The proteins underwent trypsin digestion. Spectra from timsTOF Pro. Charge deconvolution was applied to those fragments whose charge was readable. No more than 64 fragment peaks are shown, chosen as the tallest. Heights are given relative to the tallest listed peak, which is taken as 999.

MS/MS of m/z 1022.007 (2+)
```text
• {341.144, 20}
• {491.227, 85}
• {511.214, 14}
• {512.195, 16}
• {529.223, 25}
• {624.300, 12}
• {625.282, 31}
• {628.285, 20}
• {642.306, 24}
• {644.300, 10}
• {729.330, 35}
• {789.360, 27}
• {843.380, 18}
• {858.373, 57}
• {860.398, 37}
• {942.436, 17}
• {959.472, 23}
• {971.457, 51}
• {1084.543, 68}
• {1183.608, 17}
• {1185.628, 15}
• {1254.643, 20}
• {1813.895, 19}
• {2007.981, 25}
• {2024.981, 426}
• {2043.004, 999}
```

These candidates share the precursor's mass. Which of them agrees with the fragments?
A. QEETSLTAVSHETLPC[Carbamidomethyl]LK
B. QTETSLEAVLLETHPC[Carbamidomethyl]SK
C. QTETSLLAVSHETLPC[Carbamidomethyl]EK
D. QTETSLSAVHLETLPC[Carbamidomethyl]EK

B, peptide QTETSLEAVLLETHPC[Carbamidomethyl]SK. Count the b and y ions that match: 6 for A, 13 for B, 1 for C and 1 for D.

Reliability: 99%
Matched peaks: y4 = 491.23 | y5 = 628.29 | y6 = 729.33 | y7 = 858.37 | y8 = 971.46 | y9 = 1084.54 | y10 = 1183.61 | y11 = 1254.64 | y16 = 1813.90 | b7 = 789.36 | b8 = 860.40 | b9 = 959.47 | b11 = 1185.63 | b3-H2O = 341.14 | b5-H2O = 529.22 | b6-H2O = 642.31 | b9-NH3 = 942.44 | prec = 2043.00